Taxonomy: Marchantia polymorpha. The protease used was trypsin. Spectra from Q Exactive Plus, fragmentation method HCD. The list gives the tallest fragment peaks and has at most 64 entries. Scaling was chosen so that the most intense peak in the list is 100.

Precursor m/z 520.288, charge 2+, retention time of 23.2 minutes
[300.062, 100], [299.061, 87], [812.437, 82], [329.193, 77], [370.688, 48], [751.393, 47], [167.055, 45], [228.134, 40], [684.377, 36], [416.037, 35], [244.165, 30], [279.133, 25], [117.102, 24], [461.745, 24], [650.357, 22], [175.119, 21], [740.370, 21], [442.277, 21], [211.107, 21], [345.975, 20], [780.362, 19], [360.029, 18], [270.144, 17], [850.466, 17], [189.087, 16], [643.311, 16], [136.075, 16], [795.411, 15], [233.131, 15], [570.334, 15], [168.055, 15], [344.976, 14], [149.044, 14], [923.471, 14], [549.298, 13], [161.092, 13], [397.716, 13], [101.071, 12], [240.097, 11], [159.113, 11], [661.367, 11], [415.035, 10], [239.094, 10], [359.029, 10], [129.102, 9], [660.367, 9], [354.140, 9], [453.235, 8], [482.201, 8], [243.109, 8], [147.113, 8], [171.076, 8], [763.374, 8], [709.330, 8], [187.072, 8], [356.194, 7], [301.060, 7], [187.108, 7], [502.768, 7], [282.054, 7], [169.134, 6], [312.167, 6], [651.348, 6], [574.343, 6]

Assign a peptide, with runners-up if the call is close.
VQQNQLPGR
Confidence: confident

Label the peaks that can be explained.
101.071: imm Q, 175.119: y1, 211.107: b2-NH3, 228.134: b2, 312.167: y3-NH3, 329.193: y3, 356.194: b3, 442.277: y4, 570.334: y5, 684.377: y6, 795.411: y7-NH3, 812.437: y7, 923.471: y8-NH3

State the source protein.
PsbP C-terminal domain-containing protein (AXG93_4689s1060, A0A176WLW7), residues 87 to 95.

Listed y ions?
y1, y3, y4, y5, y6 and y7.